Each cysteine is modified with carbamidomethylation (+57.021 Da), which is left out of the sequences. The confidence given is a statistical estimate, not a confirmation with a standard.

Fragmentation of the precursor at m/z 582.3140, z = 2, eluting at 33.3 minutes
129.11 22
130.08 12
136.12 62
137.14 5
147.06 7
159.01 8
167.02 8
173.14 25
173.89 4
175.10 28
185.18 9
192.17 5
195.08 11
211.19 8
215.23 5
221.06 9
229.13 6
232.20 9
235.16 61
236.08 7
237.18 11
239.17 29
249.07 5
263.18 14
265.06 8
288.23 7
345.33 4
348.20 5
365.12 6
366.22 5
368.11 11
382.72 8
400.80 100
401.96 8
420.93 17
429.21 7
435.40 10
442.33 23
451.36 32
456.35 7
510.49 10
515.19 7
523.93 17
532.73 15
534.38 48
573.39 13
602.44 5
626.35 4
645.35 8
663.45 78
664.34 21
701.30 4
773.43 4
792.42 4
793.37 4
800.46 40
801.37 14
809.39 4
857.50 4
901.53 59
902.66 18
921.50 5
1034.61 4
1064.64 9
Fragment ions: 136.12 immonium Y, 175.10 y1, 235.16 a2, 263.18 b2, 288.23 y2, 400.80 y6++, 435.40 y3, 442.33 y7-H2O++, 451.36 y7++, 523.93 y8-H2O++, 532.73 y8++, 534.38 y4, 573.39 p-H2O++, 645.35 y5-H2O, 663.45 y5, 664.34 y5 isotope, 800.46 y6, 801.37 y6 isotope, 901.53 y7, 902.66 y7 isotope, 1064.64 y8
Peptide: VYTHEVFIR
How sure: 99%
Modifications: none
Formula: C55H82N14O14
Theoretical neutral mass: 1162.6135 Da
Mass error: -0.0 ppm
Matched intensity: 66%
Cleavages seen: 8 of 8
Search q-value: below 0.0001
Measured neutral mass: 1162.613 Da
Residues whose order the peaks leave open: none

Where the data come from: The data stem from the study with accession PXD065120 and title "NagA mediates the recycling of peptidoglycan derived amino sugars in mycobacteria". The material is from Mycolicibacterium smegmatis. The sample: material: whole cells; medium: Middlebrook 7H9; time: mid-exponential phase (OD600 0.8); genotype: wild type. For digestion, trypsin was used. The mass spectrometer was Orbitrap Fusion. Fragments were measured at unit resolution, so match them within 0.5 m/z.